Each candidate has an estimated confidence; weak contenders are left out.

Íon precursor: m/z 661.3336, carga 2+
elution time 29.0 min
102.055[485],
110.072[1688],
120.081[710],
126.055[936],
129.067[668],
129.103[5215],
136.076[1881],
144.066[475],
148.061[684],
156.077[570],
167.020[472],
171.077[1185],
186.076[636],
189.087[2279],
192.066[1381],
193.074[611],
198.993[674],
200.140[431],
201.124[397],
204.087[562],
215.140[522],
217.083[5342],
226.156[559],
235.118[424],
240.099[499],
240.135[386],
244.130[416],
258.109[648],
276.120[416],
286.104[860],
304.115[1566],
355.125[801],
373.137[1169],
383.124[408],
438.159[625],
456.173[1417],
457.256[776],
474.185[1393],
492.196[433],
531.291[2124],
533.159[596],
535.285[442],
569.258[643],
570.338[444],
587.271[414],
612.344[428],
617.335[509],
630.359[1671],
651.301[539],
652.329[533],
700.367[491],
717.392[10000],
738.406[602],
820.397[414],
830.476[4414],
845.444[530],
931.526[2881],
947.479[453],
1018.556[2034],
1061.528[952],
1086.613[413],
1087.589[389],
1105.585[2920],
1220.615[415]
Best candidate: TDSSTISVRNIE (99%)
Precursor error: +0.4 ppm
Intensity explained: 61%
Bonds covered: 11 of 11
Measured neutral mass: 1320.653 Da
What each peak is: {"immonium E": 102.055, "y1": 148.061, "a2": 189.087, "internal IS": 201.124, "internal TI": 215.140, "b2": 217.083, "a3": 276.120, "b3-H2O": 286.104, "b3": 304.115, "b4-H2O": 373.137, "y8-H2O++": 457.256, "b5-H2O": 474.185, "b5": 492.196, "y4": 531.291, "b6-H2O": 587.271, "y5-H2O": 612.344, "y5": 630.359, "precursor-H2O++": 652.329, "y6-NH3": 700.367, "y6": 717.392, "y7": 830.476, "y8": 931.526, "b9": 947.479, "y9": 1018.556, "b10": 1061.528, "y10": 1105.585, "y11": 1220.615}

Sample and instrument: Origin (species): Diaphorina citri. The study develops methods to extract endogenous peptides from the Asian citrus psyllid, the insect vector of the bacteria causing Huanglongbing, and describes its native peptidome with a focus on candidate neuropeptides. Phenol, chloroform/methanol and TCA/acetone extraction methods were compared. No enzymatic digestion preceded the measurement of these peptides. Instrument | Orbitrap Fusion Lumos.